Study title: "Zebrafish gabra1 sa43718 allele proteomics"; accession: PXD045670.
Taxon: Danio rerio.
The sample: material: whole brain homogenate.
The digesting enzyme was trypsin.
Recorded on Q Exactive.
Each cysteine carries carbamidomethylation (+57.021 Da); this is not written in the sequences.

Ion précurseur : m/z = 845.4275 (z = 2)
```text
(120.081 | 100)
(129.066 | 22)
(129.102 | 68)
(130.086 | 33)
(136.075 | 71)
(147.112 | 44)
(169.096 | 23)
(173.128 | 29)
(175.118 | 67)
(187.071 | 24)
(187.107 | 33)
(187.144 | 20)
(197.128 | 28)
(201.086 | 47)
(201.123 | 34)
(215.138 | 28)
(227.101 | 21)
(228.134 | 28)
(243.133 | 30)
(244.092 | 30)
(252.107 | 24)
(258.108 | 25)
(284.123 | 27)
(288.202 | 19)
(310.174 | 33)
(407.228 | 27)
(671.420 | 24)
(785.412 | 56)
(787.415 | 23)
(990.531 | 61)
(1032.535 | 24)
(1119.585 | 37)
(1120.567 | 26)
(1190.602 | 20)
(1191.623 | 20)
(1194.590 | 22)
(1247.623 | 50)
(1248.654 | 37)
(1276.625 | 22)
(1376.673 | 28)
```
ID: EALEGAEGFDVNIVAR
Estimated confidence: 99%
PTMs: none; Chemical formula: C73H116N20O26; Explained intensity: 33%; Cleavages seen: 8 of 15; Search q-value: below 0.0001; Source protein: Titin isoform X1 (ttn.2, A0AC58GHF7); Residues: 14820-14835; Precursor neutral mass: 1688.840 Da
Annotated peaks:
```text
(120.081 | 100) [imm(F)]
(129.066 | 22) [unknown]
(129.102 | 68) [unknown]
(130.086 | 33) [unknown]
(136.075 | 71) [unknown]
(147.112 | 44) [unknown]
(169.096 | 23) [unknown]
(173.128 | 29) [unknown]
(175.118 | 67) [y1]
(187.071 | 24) [unknown]
(187.107 | 33) [unknown]
(187.144 | 20) [unknown]
(197.128 | 28) [unknown]
(201.086 | 47) [b2]
(201.123 | 34) [unknown]
(215.138 | 28) [unknown]
(227.101 | 21) [unknown]
(228.134 | 28) [unknown]
(243.133 | 30) [unknown]
(244.092 | 30) [unknown]
(252.107 | 24) [unknown]
(258.108 | 25) [internal-EGA]
(284.123 | 27) [unknown]
(288.202 | 19) [unknown]
(310.174 | 33) [unknown]
(407.228 | 27) [unknown]
(671.420 | 24) [y6]
(785.412 | 56) [unknown]
(787.415 | 23) [unknown]
(990.531 | 61) [y9]
(1032.535 | 24) [unknown]
(1119.585 | 37) [y10]
(1120.567 | 26) [unknown]
(1190.602 | 20) [y11]
(1191.623 | 20) [unknown]
(1194.590 | 22) [unknown]
(1247.623 | 50) [y12]
(1248.654 | 37) [unknown]
(1276.625 | 22) [unknown]
(1376.673 | 28) [y13]
```